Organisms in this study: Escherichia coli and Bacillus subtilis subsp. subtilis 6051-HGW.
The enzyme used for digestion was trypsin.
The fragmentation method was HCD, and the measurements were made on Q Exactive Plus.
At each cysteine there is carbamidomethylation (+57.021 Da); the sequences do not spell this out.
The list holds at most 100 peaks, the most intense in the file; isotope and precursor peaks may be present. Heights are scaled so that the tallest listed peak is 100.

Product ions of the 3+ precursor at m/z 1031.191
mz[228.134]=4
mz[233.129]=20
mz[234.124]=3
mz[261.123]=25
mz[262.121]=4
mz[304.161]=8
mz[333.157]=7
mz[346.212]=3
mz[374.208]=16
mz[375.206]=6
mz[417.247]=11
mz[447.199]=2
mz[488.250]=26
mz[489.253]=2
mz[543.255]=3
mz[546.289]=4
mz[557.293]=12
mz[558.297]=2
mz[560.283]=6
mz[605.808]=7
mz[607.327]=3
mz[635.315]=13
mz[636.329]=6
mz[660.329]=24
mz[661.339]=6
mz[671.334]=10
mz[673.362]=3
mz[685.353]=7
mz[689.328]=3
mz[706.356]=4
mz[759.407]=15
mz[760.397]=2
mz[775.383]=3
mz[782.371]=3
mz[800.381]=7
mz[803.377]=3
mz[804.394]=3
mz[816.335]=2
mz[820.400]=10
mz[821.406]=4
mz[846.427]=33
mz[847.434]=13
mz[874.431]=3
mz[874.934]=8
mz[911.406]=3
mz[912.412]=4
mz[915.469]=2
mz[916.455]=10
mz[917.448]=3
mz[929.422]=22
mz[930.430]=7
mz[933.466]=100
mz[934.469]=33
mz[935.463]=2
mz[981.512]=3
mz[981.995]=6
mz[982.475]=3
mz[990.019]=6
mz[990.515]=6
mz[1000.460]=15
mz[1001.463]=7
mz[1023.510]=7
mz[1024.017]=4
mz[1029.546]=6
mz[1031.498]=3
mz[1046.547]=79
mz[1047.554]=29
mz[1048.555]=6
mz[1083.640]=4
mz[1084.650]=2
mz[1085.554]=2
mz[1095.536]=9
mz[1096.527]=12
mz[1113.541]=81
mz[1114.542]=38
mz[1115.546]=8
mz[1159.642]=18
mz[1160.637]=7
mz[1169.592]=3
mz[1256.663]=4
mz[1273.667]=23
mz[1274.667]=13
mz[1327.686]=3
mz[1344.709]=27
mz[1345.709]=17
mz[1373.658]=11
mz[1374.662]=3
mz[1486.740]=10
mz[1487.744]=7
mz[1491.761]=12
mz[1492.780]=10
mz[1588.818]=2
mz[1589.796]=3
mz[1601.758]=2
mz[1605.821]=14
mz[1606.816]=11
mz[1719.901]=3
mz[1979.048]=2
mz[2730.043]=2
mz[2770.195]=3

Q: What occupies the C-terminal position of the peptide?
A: Arginine, written R.

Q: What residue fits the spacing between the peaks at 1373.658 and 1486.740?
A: Peak-to-peak difference 113.082; matches leucine or isoleucine (L/I), residue mass 113.084.

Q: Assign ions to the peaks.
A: y2 at 304.161; y3 at 417.247; y4 at 546.289; y5 at 660.329; y6 at 759.407; y7 at 846.427; y8 at 933.466; y9 at 1046.547; y10 at 1159.642; y11 at 1273.667; y12 at 1344.709; y13 at 1491.761; y14 at 1605.821; y17 at 1979.048; y17^2+ at 990.019; b6 at 685.353; b8 at 929.422; b9 at 1000.460; b10 at 1113.541; b11^2+ at 605.808; b12 at 1373.658; b13 at 1486.740; b15^2+ at 874.431; b18^2+ at 1023.510; y11-NH3 at 1256.663; y12-NH3 at 1327.686; y14-NH3 at 1588.818; y17-NH3^2+ at 981.512; b8-H2O at 911.406; b10-H2O at 1095.536; b10-NH3 at 1096.527; a10 at 1085.554; int(IN) at 228.134; int(PY-CO) at 233.129; int(PY) at 261.123; int(NFA) at 333.157; int(IPY) at 374.208; int(INF) at 375.206; int(NFAN) at 447.199; int(PYIN) at 488.250; int(PYINF) at 635.315; int(PYINFA) at 706.356; int(PYIN) isotope at 489.253; y7 isotope at 847.434; b8 isotope at 930.430; y8 isotope at 934.469; y17^2+ isotope at 990.515; b9 isotope at 1001.463; b18^2+ isotope at 1024.017; y9 isotope at 1047.554; y9 2nd isotope at 1048.555; b10 isotope at 1114.542; b10 2nd isotope at 1115.546; y10 isotope at 1160.637; y11 isotope at 1274.667; y12 isotope at 1345.709; b12 isotope at 1374.662; b13 isotope at 1487.744; y14 isotope at 1606.816

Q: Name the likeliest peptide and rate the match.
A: AIEENKEDAIPYINFANLLSSVNELER [fairly high]

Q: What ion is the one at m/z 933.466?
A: The peak at m/z 933.466 is y8: the last 8 residues (SSVNELER), charge 1+.